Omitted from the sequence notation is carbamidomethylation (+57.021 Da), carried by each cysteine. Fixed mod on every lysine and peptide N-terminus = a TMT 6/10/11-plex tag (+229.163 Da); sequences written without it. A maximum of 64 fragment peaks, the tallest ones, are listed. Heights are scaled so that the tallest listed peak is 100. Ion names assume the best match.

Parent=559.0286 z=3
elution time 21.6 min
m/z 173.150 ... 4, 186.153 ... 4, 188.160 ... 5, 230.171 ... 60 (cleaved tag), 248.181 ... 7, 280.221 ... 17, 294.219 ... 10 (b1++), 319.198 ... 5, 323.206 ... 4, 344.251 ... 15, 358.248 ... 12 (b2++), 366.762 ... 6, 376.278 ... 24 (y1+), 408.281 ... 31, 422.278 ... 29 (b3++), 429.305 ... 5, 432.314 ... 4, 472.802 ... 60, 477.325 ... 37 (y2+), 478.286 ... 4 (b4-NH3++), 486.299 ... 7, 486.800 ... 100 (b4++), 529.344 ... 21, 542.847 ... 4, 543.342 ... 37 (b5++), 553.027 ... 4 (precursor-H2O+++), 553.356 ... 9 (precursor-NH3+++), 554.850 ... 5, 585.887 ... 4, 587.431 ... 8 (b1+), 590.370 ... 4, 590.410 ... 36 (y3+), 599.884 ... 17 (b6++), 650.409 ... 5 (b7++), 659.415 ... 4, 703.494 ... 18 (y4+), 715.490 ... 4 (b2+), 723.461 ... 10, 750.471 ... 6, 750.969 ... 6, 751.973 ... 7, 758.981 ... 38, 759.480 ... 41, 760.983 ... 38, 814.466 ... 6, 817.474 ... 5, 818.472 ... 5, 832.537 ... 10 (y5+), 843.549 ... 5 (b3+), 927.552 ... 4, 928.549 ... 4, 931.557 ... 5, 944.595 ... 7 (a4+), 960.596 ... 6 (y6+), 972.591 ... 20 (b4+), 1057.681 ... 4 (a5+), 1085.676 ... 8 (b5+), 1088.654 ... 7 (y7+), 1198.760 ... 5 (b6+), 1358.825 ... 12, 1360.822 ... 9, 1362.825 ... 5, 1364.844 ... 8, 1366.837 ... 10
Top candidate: KQQEILTK
ID confidence: firm
Alternatives: nothing close
Modified residues: only the fixed ones
Formula: C67[13C]12H138N15[15N]3O20
Error: -0.5 ppm
Matched intensity: 53%
Bonds covered: 7 of 7
Stretches of unproven order: none

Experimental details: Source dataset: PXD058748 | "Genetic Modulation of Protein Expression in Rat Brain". Sample species: Rattus norvegicus. Conditions of this sample: material: whole brain. The peptides result from digestion with trypsin. MS/MS on Orbitrap Fusion, fragmentation by HCD.